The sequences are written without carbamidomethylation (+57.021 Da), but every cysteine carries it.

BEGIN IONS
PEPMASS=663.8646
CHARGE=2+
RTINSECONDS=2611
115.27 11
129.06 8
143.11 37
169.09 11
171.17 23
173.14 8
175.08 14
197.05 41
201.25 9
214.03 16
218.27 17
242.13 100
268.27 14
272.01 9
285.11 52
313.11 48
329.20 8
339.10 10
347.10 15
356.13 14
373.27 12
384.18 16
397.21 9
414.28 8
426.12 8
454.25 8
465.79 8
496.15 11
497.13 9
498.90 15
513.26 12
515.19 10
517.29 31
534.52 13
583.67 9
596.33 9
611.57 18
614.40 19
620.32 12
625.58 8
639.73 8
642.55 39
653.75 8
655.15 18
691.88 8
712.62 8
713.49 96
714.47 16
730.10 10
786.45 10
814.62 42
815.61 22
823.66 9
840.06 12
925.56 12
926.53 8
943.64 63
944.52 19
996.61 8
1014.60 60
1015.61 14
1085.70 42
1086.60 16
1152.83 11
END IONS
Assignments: y2+ 218.27; y3+ 347.10; y5+ 517.29; y7+ 713.49; y8+ 814.62; y9+ 943.64; y10+ 1014.60; y11+ 1085.70; b2+ 143.11; b3+ 242.13; b4+ 313.11; b5+ 384.18; b6+ 513.26; b7+ 614.40; y1-H2O+ 129.06; y2-NH3+ 201.25; y3-H2O+ 329.20; y9-H2O+ 925.56; y10-H2O+ 996.61; b7-H2O+ 596.33; a2+ 115.27; a3+ 214.03; prec-H2O++ 655.15; y7+ M+1 714.47; y8+ M+1 815.61; y9+ M+1 944.52; y10+ M+1 1015.61; y11+ M+1 1086.60
Sequence: AAVAAETPVGLEAK, high
Modified residues: none
Calculated mass: 1325.7191 Da
Intensity explained: 62%
Bonds covered: 9 of 13
From protein: Adenylate kinase (adk, A9W4R9)
Residues: 37-50
Observed mass: 1325.715 Da
Order taken from the database: P8-V9, G10-L11, A13-K14

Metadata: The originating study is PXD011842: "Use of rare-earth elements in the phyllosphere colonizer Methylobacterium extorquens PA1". Material from Methylorubrum extorquens PA1 was analysed. Conditions of this sample: strain: PA1; material: bacterial cells. Proteins were cut into peptides with trypsin. Acquisition: HCD on Orbitrap Fusion. Fragments were measured at unit resolution, so match them within 0.5 m/z.